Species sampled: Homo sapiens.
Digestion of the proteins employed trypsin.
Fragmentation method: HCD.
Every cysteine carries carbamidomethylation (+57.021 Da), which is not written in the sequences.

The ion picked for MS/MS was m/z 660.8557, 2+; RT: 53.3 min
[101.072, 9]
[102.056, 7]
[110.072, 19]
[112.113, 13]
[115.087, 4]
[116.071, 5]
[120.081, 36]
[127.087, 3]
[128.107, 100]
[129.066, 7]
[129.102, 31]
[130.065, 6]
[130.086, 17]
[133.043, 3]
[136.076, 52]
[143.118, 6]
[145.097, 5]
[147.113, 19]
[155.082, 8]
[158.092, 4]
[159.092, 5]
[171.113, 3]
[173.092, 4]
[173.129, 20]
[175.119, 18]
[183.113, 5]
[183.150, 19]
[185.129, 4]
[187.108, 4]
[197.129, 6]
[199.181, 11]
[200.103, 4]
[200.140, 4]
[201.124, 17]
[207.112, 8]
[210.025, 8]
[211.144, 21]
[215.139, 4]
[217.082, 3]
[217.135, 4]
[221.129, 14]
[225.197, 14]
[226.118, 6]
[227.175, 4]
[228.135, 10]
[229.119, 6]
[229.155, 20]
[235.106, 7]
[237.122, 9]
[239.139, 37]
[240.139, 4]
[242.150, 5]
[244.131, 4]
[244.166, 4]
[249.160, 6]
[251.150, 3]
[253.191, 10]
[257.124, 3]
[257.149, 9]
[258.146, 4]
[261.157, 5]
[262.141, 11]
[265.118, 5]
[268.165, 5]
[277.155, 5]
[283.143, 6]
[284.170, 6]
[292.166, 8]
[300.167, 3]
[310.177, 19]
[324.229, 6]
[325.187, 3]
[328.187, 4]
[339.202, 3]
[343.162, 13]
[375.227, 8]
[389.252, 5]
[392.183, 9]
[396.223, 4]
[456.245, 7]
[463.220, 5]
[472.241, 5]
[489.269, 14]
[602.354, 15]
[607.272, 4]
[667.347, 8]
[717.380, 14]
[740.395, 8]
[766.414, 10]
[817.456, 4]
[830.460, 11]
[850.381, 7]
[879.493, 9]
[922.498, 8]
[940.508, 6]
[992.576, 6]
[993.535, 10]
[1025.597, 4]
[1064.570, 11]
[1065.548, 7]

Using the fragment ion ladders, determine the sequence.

Precursor m/z 660.8557 at 2+ works out to 1319.697 Da neutral mass.

y series, reading in from the C-terminus, initial value water plus a proton (19.018):
y1 147.113: +128.095 = K
y2 262.141: +115.028 = D
y3 375.227: +113.086 = L/I
y4 489.269: +114.042 = N
y5 602.354: +113.085 = L/I
y6 717.380: +115.026 = D
y7 830.460: +113.080 = L/I
y8 993.535: +163.075 = Y
y9 1064.570: +71.035 = A
From the last y ion to the intact peptide (MH+): 256.13 = possibly K + Q, or Q + Q

b ladder, read from the N-terminal end, beginning with a proton (1.007):
b2 257.149: +256.142 = possibly K + Q
b3 328.187: +71.038 = A

These steps get as far as (256.142 Da)AYLDLNLDK, leaving the gaps open. Each L may be isoleucine.

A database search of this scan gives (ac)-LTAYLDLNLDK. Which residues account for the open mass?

The gap of 256.142 is (ac)-LT, calculated 256.142.
Peptide mass: 1319.697 Da (calculated).

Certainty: 99%
Fragment annotation: 128.107 a1, 136.076 Y immonium, 239.139 b2-18, 129.102 y1-18, 229.155 a2, 147.113 y1, 310.177 b3-18, 130.086 y1-17, 602.354 y5, 717.380 y6, 489.269 y4, 343.162 internal DLN, 830.460 y7, 262.141 y2, 1064.570 y9, 993.535 y8, 392.183 internal YLD, 257.149 b2, 375.227 y3, 456.245 internal LDLN, 472.241 y4-17, 463.220 internal AYLD, 328.187 b3, 244.131 y2-18